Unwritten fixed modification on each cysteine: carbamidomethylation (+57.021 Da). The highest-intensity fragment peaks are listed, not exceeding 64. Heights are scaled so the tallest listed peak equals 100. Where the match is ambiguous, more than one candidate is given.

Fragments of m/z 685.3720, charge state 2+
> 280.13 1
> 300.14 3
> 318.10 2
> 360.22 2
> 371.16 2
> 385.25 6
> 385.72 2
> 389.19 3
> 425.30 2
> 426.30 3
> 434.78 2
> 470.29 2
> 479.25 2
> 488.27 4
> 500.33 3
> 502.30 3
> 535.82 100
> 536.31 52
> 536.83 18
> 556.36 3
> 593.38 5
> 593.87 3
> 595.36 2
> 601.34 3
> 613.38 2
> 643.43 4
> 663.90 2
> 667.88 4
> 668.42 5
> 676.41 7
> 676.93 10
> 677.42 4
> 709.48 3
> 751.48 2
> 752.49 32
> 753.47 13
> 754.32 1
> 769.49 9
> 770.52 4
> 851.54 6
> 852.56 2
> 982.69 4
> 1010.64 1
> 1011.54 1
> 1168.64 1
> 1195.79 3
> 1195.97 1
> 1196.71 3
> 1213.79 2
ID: AIDAMVPVGRGQR (99%)
PTMs: none; Elemental formula: C57H100N20O17S; Theoretical neutral mass: 1368.7296 Da; Explained intensity: 59%; Organism: Acidithiobacillus caldus; Residues the ladder does not order: A1-I2, P7-R10, G11-Q12
Peaks accounted for:
360.22	y3
769.49	y7
385.25	y7 2+
434.78	y8 2+
500.33	y9 2+
535.82	y10 2+
593.38	y11 2+
300.14	b3
371.16	b4
502.30	b5
601.34	b6
1010.64	b10
1195.79	b12
556.36	y5-NH3
752.49	y7-NH3
851.54	y8-NH3
676.41	parent-H2O 2+
753.47	y7-NH3 13C
770.52	y7 13C
852.56	y8-NH3 13C

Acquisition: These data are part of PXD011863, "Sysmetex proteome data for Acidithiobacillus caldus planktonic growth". The material is from Acidithiobacillus caldus. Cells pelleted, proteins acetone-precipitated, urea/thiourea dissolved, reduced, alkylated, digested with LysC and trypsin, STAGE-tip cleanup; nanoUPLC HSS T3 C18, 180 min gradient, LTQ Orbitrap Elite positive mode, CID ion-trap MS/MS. Experimental condition: material: planktonic cells. The proteins underwent trypsin digestion. Instrument of acquisition: LTQ Orbitrap Elite. Expect fragment mass errors of up to 0.5 m/z.